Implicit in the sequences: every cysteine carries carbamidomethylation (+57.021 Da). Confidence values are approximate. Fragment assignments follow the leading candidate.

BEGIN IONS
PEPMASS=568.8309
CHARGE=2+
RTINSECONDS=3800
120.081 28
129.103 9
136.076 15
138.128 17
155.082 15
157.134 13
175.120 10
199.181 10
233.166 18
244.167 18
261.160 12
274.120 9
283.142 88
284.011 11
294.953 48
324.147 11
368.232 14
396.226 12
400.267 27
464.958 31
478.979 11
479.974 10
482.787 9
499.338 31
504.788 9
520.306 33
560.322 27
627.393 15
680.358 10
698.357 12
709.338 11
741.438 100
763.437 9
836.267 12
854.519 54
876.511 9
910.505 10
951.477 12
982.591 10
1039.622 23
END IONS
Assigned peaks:
244.17 y2 +PK
400.27 y3 +R
499.34 y4 +V
627.39 y5 +Q
741.44 y6 +N
854.52 y7 +I
982.59 y8 +Q
520.31 y9++ +G
155.08 b2 +PG
283.14 b3 +Q
396.23 b4 +I
129.10 y1-H2O
368.23 a4
560.32 precursor-NH3++
Peptide: PGQINQVRPK
Est. probability: 0.99
PTMs: none; Chemical formula: C49H85N17O14; Calculated monoisotopic mass: 1135.6462 Da; Intensity explained: 54%; Bonds covered: 8 of 9; Protein: Protein Mdm4 (MDM4, O15151); Position in protein: 21-30; Species: Homo sapiens

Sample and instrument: The sample material stems from Homo sapiens. The technique used to fragment the peptides was HCD.